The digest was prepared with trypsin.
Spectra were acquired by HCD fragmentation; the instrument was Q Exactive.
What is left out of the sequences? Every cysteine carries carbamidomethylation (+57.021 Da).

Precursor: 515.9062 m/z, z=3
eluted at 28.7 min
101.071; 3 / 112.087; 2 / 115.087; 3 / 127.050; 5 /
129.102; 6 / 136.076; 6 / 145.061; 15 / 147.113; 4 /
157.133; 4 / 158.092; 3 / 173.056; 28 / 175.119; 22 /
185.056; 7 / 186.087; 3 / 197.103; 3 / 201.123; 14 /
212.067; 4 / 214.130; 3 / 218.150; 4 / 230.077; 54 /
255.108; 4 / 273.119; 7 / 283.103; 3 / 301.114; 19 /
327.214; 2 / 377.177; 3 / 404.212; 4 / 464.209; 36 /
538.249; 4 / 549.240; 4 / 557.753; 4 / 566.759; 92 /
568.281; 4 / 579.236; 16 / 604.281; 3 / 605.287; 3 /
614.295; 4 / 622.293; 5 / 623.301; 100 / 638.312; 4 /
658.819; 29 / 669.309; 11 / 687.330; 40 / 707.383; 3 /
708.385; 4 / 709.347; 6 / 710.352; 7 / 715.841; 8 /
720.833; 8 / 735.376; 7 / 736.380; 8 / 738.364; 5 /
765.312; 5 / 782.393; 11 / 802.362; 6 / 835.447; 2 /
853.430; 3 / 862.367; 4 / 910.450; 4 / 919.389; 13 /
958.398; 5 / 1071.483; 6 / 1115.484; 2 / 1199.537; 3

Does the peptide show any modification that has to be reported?
No modification to report.

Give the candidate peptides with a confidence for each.
DGGALGRGPWDSSDR (confident)

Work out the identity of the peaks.
623.301 y11^2, 566.759 y10^2, 230.077 b3, 687.330 y13^2, 464.209 y4, 658.819 y12^2, 173.056 b2, 175.119 y1, 301.114 b4, 579.236 y5, 145.061 a2, 919.389 y8, 715.841 y14^2, 273.119 y2-NH3, 765.312 y6, 862.367 y7, 614.295 y11-H2O^2, 212.067 b3-H2O, 538.249 y9^2, 557.753 y10-H2O^2, 283.103 b4-H2O, 377.177 y3, 186.087 internal GGA, 158.092 y1-NH3, 214.130 internal GR, 1115.484 y10-NH3, 112.087 immonium R-NH3, 327.214 internal LGR
Probable co-eluting peptide: SRYQSLVAAYGEAK (3+), giving 147.113 y1, 218.150 y2, 404.212 y4, 622.293 b5, 638.312 y6, 709.347 y7, 735.376 b6